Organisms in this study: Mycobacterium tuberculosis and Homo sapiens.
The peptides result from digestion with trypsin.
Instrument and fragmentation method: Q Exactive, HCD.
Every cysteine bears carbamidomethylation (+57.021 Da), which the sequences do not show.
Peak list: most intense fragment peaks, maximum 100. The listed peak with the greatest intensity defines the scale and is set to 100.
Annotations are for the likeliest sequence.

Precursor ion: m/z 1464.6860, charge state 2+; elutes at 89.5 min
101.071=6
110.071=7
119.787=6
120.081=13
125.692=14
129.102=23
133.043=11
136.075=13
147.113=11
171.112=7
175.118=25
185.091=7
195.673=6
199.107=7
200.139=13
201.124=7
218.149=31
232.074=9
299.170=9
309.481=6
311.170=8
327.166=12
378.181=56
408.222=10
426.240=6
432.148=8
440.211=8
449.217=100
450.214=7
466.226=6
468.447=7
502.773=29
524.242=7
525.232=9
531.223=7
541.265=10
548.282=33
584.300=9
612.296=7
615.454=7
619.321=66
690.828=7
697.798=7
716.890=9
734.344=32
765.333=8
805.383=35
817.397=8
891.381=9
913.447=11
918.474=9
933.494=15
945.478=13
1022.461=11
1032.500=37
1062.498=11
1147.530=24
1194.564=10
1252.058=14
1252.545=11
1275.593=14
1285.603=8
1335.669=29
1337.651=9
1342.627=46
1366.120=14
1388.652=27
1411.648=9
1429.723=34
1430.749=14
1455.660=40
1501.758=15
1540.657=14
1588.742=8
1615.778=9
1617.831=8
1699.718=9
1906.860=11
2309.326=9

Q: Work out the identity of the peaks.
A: y1 +K = 147.113; y2 +A = 218.149; y3 +C = 378.181; y4 +A = 449.217; y5 +V = 548.282; y6 +A = 619.321; y7 +D = 734.344; y8 +A = 805.383; y9 +I = 918.474; y10 +N = 1032.500; y11 +D = 1147.530; y12 +Q = 1275.593; y14 +LL = 1501.758; y22²⁺ = 1194.564; y23²⁺ +N[Deamidated] = 1252.058; b2 +TP = 199.107; b4 +GA = 327.166; b5 +V = 426.240; b6 +N[Deamidated] = 541.265; b7 +A = 612.296; b10 +CHL = 1022.461; b20²⁺ = 1062.498; y1-H2O = 129.102; y2-H2O = 200.139; y2-NH3 = 201.124; b5-H2O = 408.222; b6-NH3 = 524.242; b9-H2O = 891.381; a2 = 171.112; a4 = 299.170; a7 = 584.300; precursor-H2O²⁺ = 1455.660; internal-AC = 232.074; internal-PGAVN[Deamidated] = 440.211; Q immonium = 101.071; H immonium = 110.071; C(cam) immonium = 133.043

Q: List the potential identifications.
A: TPGAVN[Deamidated]ACHLSCSALLQDNIADAVACAK
Estimated confidence: confident, 99%

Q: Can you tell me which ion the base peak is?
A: The ion observed at m/z 449.217 is y4. It represents the last 4 residues (ACAK), charge 1+.

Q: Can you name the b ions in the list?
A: b2, b4, b5, b6, b7, b10 and b20.

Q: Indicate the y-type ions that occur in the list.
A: y1, y2, y3, y4, y5, y6, y7, y8, y9, y10, y11, y12, y14, y22 and y23.

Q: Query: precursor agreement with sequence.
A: The error is 0.0 ppm, given a calculated m/z of 1464.6861.